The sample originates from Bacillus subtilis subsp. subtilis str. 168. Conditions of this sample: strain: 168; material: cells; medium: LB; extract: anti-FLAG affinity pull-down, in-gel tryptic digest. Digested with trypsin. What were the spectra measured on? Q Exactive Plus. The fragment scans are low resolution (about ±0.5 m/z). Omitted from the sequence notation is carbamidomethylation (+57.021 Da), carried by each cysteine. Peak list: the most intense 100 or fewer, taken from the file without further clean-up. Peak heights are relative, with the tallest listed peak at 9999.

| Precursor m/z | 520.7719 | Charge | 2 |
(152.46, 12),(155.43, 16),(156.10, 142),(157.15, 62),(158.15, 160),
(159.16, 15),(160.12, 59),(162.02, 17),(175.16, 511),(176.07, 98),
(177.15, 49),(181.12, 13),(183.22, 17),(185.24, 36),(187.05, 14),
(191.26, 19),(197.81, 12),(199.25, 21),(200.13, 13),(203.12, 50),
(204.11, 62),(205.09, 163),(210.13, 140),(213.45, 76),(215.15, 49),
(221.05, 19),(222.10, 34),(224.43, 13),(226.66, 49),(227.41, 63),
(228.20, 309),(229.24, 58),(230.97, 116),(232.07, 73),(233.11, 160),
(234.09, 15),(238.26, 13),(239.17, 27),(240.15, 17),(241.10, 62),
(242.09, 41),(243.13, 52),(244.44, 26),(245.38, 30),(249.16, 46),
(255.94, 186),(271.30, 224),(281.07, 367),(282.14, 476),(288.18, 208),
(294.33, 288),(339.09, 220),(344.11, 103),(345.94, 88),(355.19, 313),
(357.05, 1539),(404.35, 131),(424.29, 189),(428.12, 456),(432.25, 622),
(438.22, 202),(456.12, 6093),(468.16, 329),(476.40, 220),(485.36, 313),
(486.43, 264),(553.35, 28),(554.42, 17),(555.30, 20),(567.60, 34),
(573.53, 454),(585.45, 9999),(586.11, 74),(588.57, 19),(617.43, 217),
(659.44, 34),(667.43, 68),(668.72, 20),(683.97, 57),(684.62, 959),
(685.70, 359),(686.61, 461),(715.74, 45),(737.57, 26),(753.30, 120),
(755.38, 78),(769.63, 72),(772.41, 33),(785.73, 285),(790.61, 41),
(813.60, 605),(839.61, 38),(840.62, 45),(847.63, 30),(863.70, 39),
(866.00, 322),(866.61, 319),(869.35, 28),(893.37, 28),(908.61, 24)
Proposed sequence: (+27.99)-AQEVPEAIR
Chance of being right: 85%
PTMs: formylation on the N-terminus | Elemental formula: C44H73N13O16 | Monoisotopic mass: 1039.5298 Da | Precursor error: -0.6 ppm | Bonds covered: 5 of 8 | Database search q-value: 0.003 | Organism: Bacillus subtilis | Order not shown by the fragments: A1-Q2, P5-A7
Explained peaks: y1 (175.16), b2 (228.20), y2-NH3 (271.30), y2 (288.18), b3-H2O (339.09), b3 (357.05), b4-H2O (438.22), b4 (456.12), y5 (585.45), y6 (684.62), y6 13C (685.70), y7 (813.60), b8 (866.61)